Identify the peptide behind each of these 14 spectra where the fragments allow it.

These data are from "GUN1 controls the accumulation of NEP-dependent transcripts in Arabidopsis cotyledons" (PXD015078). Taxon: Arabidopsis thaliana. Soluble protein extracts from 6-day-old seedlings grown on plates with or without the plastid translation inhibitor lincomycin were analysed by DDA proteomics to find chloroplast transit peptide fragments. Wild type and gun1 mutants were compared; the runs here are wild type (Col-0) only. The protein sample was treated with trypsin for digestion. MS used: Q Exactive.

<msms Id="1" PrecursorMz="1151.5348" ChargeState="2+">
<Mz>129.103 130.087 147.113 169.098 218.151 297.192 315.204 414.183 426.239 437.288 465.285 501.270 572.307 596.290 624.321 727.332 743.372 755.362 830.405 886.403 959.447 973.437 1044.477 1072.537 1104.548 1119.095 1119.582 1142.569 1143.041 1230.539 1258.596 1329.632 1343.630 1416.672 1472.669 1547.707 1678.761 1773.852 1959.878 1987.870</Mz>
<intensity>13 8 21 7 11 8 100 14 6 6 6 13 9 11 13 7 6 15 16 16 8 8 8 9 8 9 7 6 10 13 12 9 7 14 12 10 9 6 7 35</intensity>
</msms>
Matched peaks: no assignments
Hits: no peptide assigned

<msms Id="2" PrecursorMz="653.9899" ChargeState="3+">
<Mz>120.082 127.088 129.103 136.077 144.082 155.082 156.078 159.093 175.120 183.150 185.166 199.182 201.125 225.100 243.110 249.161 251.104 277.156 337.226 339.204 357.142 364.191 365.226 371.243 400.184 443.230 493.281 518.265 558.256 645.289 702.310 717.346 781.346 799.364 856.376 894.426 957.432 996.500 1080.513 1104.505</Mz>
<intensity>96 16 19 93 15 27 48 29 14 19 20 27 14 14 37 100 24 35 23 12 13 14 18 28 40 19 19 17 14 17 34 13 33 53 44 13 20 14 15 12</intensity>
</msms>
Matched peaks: 249.161: a(2) | 120.082: immonium F | 136.077: immonium Y | 799.364: y(8) | 156.078: y(1) | 856.376: y(9) | 400.184: y(8)(2+) | 243.110: y(2) | 277.156: b(2) | 702.310: y(7) | 781.346: y(8)-18 | 155.082: internal PG | 957.432: y(10) | 493.281: internal PGPIQ | 443.230: y(4) | 518.265: b(5) | 645.289: y(6) | 127.088: internal PG-28 | 225.100: y(2)-18 | 364.191: b(3) | 558.256: y(5) | 201.125: internal IS | 357.142: internal PGSD | 1104.505: y(11) | 339.204: internal PIQ
Hits:
#1 YISPGPIQFTGPGSDSLSH (prob. 99%)

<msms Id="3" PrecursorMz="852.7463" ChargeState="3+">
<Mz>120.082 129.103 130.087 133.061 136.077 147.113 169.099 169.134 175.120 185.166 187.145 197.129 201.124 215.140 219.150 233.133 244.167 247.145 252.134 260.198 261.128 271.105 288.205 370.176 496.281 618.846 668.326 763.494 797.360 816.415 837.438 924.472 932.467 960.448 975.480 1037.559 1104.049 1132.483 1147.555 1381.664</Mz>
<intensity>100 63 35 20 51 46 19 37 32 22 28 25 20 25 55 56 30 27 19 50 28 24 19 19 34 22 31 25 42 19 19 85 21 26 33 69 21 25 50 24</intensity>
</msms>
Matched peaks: 120.082: immonium F | 233.133: a(2) | 1147.555: y(20)(2+) | 975.480: y(8) | 175.120: y(1) | 261.128: b(2) | 197.129: b(2)-64 | 1104.049: y(19)(2+)
Hits:
#1 M[Oxidation]LSTNESFRPTALDFTGSNFFR selected as M+2 (prob. 60%)

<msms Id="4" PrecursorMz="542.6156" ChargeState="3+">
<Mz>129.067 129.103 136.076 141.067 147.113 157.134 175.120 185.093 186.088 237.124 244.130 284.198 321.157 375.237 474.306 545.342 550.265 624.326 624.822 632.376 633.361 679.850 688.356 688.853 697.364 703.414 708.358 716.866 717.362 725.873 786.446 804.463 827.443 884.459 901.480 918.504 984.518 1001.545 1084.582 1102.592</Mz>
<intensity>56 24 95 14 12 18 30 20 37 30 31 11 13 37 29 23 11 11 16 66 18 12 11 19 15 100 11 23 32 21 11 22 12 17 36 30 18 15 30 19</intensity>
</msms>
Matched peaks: 129.103: y(1)-18 | 157.134: a(2) | 827.443: y(7) | 147.113: y(1)
Hits:
#1 ALSQN[Deamidated]GNIENPRPSK (prob. 40%)
#2 ALSQNGN[Deamidated]IENPRPSK (prob. 5%)
The site of the modification is ambiguous.

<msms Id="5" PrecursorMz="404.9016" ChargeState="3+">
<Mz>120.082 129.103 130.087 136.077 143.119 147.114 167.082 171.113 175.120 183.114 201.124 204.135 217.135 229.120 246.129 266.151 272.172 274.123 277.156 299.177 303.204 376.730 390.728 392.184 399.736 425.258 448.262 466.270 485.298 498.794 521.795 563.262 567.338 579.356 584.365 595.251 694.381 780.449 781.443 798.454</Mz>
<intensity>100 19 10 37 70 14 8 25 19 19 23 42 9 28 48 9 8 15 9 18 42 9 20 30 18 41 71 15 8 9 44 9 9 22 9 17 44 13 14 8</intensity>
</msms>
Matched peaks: 120.082: immonium F | 448.262: y(8)(2+) | 143.119: a(2) | 521.795: y(9)(2+) | 171.113: b(2) | 390.728: y(7)-18(2+) | 175.120: y(1) | 399.736: y(7)(2+) | 299.177: y(8)(3+) | 781.443: y(7)-17 | 780.449: y(7)-18 | 584.365: y(5) | 567.338: y(5)-17 | 272.172: y(2) | 798.454: y(7) | 485.298: y(4)
Hits:
#1 AVFPS[Formyl]VVGRPR (prob. 90%)

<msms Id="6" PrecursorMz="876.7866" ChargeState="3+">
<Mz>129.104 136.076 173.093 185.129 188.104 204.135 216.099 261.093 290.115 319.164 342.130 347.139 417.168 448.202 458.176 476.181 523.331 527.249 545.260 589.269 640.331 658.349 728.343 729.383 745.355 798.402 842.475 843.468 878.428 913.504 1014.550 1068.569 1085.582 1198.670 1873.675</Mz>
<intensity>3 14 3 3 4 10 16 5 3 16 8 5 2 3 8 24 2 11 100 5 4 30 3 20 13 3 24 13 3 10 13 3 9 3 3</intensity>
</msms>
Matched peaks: 545.260: y(5) | 658.349: y(6) | 476.181: b(4) | 842.475: y(8) | 729.383: y(7) | 216.099: b(2) | 319.164: y(3) | 136.076: immonium Y | 745.355: b(7) | 1014.550: y(10) | 527.249: y(5)-18 | 913.504: y(9) | 204.135: y(2) | 1085.582: y(11) | 342.130: internal PED | 458.176: b(4)-18 | 589.269: b(5) | 261.093: internal ME | 347.139: b(3) | 640.331: y(6)-18 | 188.104: a(2) | 448.202: y(4) | 1198.670: y(12) | 173.093: internal AT | 1068.569: y(11)-17 | 185.129: internal LA | 129.104: y(1)-18
Hits:
#1 NTMEIGVYTGYSLLATALALPEDGK selected as M+1 (prob. 99%)

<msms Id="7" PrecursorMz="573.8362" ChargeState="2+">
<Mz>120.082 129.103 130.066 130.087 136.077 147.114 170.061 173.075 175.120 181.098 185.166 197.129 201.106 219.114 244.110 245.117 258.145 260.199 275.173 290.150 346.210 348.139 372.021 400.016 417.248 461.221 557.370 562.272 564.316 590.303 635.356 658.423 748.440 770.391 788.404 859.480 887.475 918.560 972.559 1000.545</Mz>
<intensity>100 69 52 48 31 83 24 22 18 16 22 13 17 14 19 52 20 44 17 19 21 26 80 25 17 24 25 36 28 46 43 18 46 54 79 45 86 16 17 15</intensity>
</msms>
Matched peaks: no assignments
Hits: not identified

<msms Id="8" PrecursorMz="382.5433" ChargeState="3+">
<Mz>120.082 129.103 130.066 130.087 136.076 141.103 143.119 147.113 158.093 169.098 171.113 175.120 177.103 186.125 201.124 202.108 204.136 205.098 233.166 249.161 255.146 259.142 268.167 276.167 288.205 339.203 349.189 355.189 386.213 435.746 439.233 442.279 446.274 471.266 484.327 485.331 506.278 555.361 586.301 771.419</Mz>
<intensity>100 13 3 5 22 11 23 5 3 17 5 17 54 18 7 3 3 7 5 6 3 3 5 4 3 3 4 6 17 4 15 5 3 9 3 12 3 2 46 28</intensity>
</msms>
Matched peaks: 120.082: immonium F | 177.103: a(2) | 586.301: y(4) | 771.419: y(5) | 143.119: internal AV-28 | 136.076: immonium Y | 175.120: y(1) | 386.213: y(5)(2+) | 439.233: y(3) | 471.266: y(7)(2+) | 205.098: b(2) | 171.113: internal AV | 276.167: y(2) | 435.746: y(6)(2+) | 259.142: y(2)-17 | 158.093: y(1)-17
Hits:
#1 GFAVK[Carbamidomethyl]FYTR (prob. 90%)

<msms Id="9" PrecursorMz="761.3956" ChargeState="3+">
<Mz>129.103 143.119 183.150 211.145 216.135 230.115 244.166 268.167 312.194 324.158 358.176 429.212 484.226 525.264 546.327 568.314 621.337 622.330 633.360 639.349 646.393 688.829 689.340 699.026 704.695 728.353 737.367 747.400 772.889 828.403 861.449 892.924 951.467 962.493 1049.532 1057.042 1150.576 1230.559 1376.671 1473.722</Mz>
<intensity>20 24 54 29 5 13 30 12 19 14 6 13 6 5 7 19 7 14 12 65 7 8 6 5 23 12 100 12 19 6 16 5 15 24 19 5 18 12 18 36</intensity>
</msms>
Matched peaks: 737.367: y(14)(2+) | 639.349: internal PITQQA | 183.150: internal PI-28 | 1473.722: y(14) | 244.166: y(2) | 211.145: internal PI | 143.119: a(2) | 962.493: y(9) | 704.695: y(20)(3+) | 129.103: y(1)-18 | 312.194: internal PIT | 568.314: internal PITQQ | 1049.532: y(10) | 772.889: y(15)(2+) | 1376.671: y(13) | 1150.576: y(11) | 861.449: y(8) | 951.467: y(18)(2+) | 324.158: internal PPE | 230.115: internal TQ | 429.212: internal TQQA | 728.353: y(14)-18(2+) | 268.167: b(3) | 633.360: y(6) | 747.400: y(7) | 546.327: y(5) | 828.403: y(16)-17(2+) | 358.176: internal TQQ | 525.264: y(10)(2+) | 216.135: internal SK
Hits:
#1 AVPITQQAPPETSTNNSSSKPK (prob. 99%)

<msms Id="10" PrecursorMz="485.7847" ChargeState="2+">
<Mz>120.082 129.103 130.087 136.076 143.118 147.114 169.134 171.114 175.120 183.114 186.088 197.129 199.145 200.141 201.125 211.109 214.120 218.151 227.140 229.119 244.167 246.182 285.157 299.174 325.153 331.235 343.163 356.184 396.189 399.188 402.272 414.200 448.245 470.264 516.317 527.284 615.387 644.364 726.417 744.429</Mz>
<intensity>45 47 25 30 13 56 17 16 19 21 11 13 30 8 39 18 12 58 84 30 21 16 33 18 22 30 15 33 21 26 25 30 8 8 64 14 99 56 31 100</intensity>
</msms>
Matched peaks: 744.429: y(7) | 615.387: y(6) | 227.140: b(2) | 516.317: y(5) | 218.151: y(2) | 147.114: y(1) | 129.103: y(1)-18 | 201.125: y(2)-17 | 285.157: internal VNA | 356.184: b(3) | 726.417: y(7)-18 | 229.119: internal VE | 199.145: a(2) | 331.235: y(3) | 414.200: internal EVNA | 402.272: y(4) | 130.087: y(1)-17 | 325.153: internal EVN-18 | 299.174: internal NAL | 211.109: internal VE-18 | 343.163: internal EVN | 214.120: internal VN | 186.088: internal NA | 200.141: y(2)-18
Hits:
#1 [Formyl]-VVEVNALAK (prob. 85%)

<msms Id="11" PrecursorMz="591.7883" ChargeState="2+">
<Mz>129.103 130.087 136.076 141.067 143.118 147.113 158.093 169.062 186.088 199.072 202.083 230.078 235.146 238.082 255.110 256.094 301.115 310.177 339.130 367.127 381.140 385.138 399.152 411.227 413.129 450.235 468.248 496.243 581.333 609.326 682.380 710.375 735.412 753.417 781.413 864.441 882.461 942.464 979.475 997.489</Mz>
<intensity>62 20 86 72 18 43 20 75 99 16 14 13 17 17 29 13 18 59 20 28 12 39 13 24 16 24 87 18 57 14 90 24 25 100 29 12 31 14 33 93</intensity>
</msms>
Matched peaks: 753.417: y(7) | 186.088: b(2) | 997.489: y(9) | 682.380: y(6) | 468.248: y(4) | 136.076: immonium Y | 169.062: b(2)-17 | 129.103: y(1)-18 | 310.177: y(2) | 581.333: y(5) | 147.113: y(1) | 979.475: y(9)-18 | 882.461: y(8) | 735.412: y(7)-18 | 411.227: y(3) | 450.235: y(4)-18 | 130.087: y(1)-17 | 158.093: a(2) | 301.115: b(3) | 413.129: b(4)-17 | 202.083: internal NS[Formyl]-28 | 230.078: internal NS[Formyl]
Hits:
#1 ANS[Formyl]EATLGTYK (prob. 90%)

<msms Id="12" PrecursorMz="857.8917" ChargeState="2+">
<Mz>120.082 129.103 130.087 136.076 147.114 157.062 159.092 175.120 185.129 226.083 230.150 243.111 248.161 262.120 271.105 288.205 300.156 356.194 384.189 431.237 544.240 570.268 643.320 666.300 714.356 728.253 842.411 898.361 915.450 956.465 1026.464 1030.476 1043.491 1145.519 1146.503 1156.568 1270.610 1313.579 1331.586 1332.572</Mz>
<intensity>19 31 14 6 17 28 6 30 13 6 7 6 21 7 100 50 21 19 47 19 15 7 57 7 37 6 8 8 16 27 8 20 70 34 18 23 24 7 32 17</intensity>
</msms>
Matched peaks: 271.105: b(3) | 384.189: b(4) | 1145.519: y(11) | 1331.586: y(12) | 129.103: y(1)-18 | 157.062: b(2) | 248.161: y(2) | 1030.476: y(10) | 356.194: a(4) | 147.114: y(1) | 915.450: y(9) | 130.087: y(1)-17 | 570.268: b(5) | 230.150: y(2)-18 | 1313.579: y(12)-18 | 666.300: y(12)(2+) | 159.092: immonium W | 243.111: a(3)
Hits:
#1 [Formyl]-GANLWDDGSTHDAVTK (prob. 90%)

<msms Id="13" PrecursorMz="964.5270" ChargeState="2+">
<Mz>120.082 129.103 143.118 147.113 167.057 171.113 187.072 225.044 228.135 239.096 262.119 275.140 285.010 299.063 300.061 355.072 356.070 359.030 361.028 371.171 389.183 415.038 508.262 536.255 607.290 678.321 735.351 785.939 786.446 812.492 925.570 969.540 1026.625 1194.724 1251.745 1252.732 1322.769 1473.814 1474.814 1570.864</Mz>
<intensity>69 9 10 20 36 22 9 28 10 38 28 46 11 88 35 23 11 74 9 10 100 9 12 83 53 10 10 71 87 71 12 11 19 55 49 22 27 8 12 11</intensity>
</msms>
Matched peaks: 786.446: y(14)(2+) isotope | 785.939: y(14)(2+) | 120.082: immonium F | 171.113: b(2) | 147.113: y(1) | 1474.814: y(13) isotope | 1570.864: y(14) | 969.540: y(9) | 143.118: a(2) | 228.135: b(3) | 129.103: y(1)-18 | 1473.814: y(13)
Hits:
#1 AVGEPPFFLASSVFFAIK selected as M+1 (prob. 65%)

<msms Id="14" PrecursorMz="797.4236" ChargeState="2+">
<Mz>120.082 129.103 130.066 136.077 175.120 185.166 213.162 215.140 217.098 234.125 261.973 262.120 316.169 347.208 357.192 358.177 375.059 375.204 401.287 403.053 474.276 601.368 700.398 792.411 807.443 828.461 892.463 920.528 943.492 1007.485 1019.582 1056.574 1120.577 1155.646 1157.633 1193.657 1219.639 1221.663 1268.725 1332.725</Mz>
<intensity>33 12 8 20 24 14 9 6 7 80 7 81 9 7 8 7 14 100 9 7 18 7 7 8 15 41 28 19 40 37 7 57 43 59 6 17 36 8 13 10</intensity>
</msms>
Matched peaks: 375.204: b(3) | 262.120: b(2) | 234.125: a(2) | 1155.646: y(11)-64 | 1056.574: y(10)-64 | 1120.577: y(10) | 828.461: y(8)-64 | 943.492: y(9)-64 | 1007.485: y(9) | 1219.639: y(11) | 120.082: immonium F | 892.463: y(8) | 175.120: y(1) | 474.276: b(4) | 185.166: internal IV-28 | 1268.725: y(12)-64 | 1332.725: y(12) | 213.162: internal IV | 401.287: y(3) | 357.192: b(3)-18 | 358.177: b(3)-17 | 347.208: a(3) | 601.368: y(5)
Hits:
#1 NFIVIDGSM[Oxidation]AELIR (prob. 99%)